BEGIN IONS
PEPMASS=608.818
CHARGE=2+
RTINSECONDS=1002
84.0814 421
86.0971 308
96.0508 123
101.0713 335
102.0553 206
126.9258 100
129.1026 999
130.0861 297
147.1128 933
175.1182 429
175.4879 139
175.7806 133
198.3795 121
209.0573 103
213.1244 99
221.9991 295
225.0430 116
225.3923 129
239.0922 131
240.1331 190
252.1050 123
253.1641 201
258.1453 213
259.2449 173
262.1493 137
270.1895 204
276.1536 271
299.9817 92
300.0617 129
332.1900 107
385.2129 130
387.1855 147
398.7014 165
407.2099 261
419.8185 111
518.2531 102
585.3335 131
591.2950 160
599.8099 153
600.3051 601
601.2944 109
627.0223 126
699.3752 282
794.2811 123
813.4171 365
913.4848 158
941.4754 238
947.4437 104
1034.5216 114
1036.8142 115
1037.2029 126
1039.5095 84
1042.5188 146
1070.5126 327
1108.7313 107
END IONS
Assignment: IRDVTNNQEK
Conf.: very high, 99%
Alternative assignments: -
Modified residues: none
Elemental formula: C49H85N17O19
Protein: Exosome complex exonuclease RRP44 (DIS3, Q9Y2L1)
Protein positions: 109-118
Observed mass: 1215.621 Da
Peak labels:
| m/z | ion |
|---|---|
| 147.1128 | y1 |
| 276.1536 | y2 |
| 518.2531 | y4 |
| 947.4437 | y8 |
| 270.1895 | b2 |
| 385.2129 | b3 |
| 585.3335 | b5 |
| 699.3752 | b6 |
| 813.4171 | b7 |
| 407.2099 | b7++ |
| 941.4754 | b8 |
| 1070.5126 | b9 |
| 129.1026 | y1-H2O |
| 130.0861 | y1-NH3 |
| 258.1453 | y2-H2O |
| 387.1855 | y3-NH3 |
| 253.1641 | b2-NH3 |
| 398.7014 | b7-NH3++ |
| 913.4848 | a8 |
| 1042.5188 | a9 |
| 599.8099 | parent-H2O++ |
| 600.3051 | parent-NH3++ |
| 84.0814 | imm K-NH3 |
| 86.0971 | imm L/I |
| 101.0713 | imm Q |
| 102.0553 | imm E |

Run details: The sample originates from Homo sapiens. Sample details: strain: HEK293; material: cell lysate; extract: GFP-Trap affinity pull-down. Proteins were proteolysed with trypsin. Setup: Q Exactive HF-X, HCD.